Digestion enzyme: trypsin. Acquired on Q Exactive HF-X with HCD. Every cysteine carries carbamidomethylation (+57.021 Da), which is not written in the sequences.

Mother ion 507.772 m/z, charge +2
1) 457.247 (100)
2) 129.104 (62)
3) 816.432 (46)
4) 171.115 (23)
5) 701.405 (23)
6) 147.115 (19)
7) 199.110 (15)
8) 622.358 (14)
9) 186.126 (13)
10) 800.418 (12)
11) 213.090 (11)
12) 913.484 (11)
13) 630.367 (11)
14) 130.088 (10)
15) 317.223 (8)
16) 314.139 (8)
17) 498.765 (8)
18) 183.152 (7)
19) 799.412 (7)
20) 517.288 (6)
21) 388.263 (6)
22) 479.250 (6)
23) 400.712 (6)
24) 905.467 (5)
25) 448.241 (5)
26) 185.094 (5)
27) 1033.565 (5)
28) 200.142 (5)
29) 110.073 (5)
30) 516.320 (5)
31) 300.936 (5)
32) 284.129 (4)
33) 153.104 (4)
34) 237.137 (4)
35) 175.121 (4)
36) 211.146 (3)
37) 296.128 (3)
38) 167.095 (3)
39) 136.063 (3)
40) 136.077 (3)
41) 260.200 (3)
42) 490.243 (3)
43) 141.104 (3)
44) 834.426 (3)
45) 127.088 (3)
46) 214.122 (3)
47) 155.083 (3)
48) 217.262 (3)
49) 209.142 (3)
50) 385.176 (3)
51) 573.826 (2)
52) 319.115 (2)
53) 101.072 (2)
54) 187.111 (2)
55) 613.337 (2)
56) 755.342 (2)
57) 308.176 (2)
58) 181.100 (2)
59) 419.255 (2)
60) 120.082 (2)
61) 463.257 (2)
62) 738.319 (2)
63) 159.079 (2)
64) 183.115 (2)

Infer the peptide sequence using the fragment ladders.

The precursor at m/z 507.772 with charge 2+ has a neutral mass of 1013.529 Da.

Starting from water plus a proton (19.018), the y series reads from the C-terminus:
y1 147.115: +128.097 = K
y2 260.200: +113.085 = L/I
y3 317.223: +57.023 = G
y4 388.263: +71.040 = A
y5 516.320: +128.057 = Q
y6 630.367: +114.047 = N
y7 701.405: +71.038 = A
y8 816.432: +115.027 = D
y9 913.484: +97.052 = P
From the final y ion to the full peptide (MH+): 101.05 = T

b ions read from the N-terminal end; the starting point is a proton (1.007):
b2 199.110: +198.103 = tentatively P + T, order unknown
b3 314.139: +115.029 = D
b4 385.176: +71.037 = A
b 755.342: +370.166 = a gap of unknown composition
How far from the last b ion to MH+ minus water? 241.18 = tentatively K + L/I, order unknown

Calculated mass 1013.514 Da; matched peptide TPDANQAGLK. The masses do not tell L from I, so that choice is not read from the ladders.

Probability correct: 99%
Ions assigned: 101.07 = Q immonium, 129.10 = y1-H2O, 130.09 = y1-NH3, 147.12 = y1, 171.12 = a2, 181.10 = b2-H2O, 185.09 = int PD-CO, 199.11 = b2, 213.09 = int PD, 260.20 = y2, 284.13 = int PDA, 296.13 = b3-H2O, 314.14 = b3, 317.22 = y3, 385.18 = b4, 388.26 = y4, 448.24 = y9-H2O++, 457.25 = y9++, 498.77 = prec-H2O++, 516.32 = y5, 613.34 = y6-NH3, 630.37 = y6, 701.41 = y7, 738.32 = b8-NH3, 755.34 = b8, 799.41 = y8-NH3, 816.43 = y8, 913.48 = y9